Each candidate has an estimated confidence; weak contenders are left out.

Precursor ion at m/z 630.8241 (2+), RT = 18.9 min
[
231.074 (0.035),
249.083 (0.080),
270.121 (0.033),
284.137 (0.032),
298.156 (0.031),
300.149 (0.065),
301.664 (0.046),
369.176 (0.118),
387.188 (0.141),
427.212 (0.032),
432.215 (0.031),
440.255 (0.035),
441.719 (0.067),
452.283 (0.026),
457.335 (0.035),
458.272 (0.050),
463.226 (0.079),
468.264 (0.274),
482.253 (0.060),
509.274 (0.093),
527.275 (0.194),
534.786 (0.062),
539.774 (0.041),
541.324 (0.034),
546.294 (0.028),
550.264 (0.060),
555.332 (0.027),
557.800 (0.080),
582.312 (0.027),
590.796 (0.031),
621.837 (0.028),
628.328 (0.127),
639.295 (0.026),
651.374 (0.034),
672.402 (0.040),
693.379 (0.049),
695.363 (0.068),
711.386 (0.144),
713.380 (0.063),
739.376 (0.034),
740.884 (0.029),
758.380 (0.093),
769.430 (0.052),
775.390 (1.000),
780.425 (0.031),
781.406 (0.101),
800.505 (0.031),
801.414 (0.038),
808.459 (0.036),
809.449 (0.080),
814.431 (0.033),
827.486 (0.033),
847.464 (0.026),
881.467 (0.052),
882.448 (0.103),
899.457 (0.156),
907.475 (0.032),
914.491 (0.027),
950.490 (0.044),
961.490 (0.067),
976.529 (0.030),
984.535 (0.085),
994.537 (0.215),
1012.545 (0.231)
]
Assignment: IWSVPQSTITE (99%)
Formula: C57H89N13O19; Calculated monoisotopic mass: 1259.6398 Da; Share of listed intensity explained: 48%; Bond coverage: 5 of 10; Source protein: PNPLA domain-containing protein (ipla-7, G5EF58); Taxon: Caenorhabditis elegans; Precursor neutral mass: 1259.634 Da; Order not shown by the fragments: I1-W2, S3-V4, P5-Q6, S7-T8, T10-E11
Peak identities: 468.26: b4-H2O | 550.26: y5 | 628.33: PQSTIT internal | 693.38: b6-H2O | 711.39: b6 | 775.39: y7 | 881.47: b8-H2O | 882.45: b8-NH3 | 899.46: b8 | 961.49: y9 | 994.54: b9-H2O | 1012.55: b9

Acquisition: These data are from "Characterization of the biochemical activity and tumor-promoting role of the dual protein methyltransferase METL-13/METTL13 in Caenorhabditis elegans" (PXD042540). Sample species: Caenorhabditis elegans. Proteins were proteolysed with Glu-C.